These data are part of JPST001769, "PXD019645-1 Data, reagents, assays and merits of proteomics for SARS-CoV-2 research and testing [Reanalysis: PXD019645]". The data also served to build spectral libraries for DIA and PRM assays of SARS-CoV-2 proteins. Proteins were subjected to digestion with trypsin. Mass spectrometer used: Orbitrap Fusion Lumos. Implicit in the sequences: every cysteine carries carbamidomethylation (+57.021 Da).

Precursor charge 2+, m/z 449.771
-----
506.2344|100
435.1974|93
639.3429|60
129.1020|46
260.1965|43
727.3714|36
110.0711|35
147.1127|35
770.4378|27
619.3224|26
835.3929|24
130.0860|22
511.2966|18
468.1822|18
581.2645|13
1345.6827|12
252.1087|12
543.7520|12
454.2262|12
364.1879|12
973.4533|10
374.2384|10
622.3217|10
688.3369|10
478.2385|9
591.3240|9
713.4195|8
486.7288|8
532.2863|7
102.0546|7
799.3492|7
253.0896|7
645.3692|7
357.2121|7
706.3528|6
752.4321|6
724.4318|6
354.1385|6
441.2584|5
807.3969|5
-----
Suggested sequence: KGPQIDIK
Confidence in the match: near certain
Matched intensity: 35%; Cleavages seen: 4 of 7
Annotation:
-----
506.2344|100 "n/a"
435.1974|93 "n/a"
639.3429|60 "b6"
129.1020|46 "y1-H2O"
260.1965|43 "y2"
727.3714|36 "n/a"
110.0711|35 "n/a"
147.1127|35 "y1"
770.4378|27 "y7"
619.3224|26 "n/a"
835.3929|24 "n/a"
130.0860|22 "y1-NH3"
511.2966|18 "n/a"
468.1822|18 "n/a"
581.2645|13 "n/a"
1345.6827|12 "n/a"
252.1087|12 "n/a"
543.7520|12 "n/a"
454.2262|12 "internal-PQID"
364.1879|12 "n/a"
973.4533|10 "n/a"
374.2384|10 "n/a"
622.3217|10 "b6-NH3"
688.3369|10 "n/a"
478.2385|9 "n/a"
591.3240|9 "n/a"
713.4195|8 "y6"
486.7288|8 "n/a"
532.2863|7 "n/a"
102.0546|7 "n/a"
799.3492|7 "n/a"
253.0896|7 "n/a"
645.3692|7 "n/a"
357.2121|7 "y6 2+"
706.3528|6 "n/a"
752.4321|6 "b7"
724.4318|6 "a7"
354.1385|6 "n/a"
441.2584|5 "prec-NH3 2+"
807.3969|5 "n/a"
-----
Likely co-fragmented peptide: RYDALSEHNLK (3+), giving y3 = 374.2384; b3 = 435.1974; b4 = 506.2344; y4 = 511.2966; b5 = 619.3224; b6 = 706.3528; y6 = 727.3714; b7 = 835.3929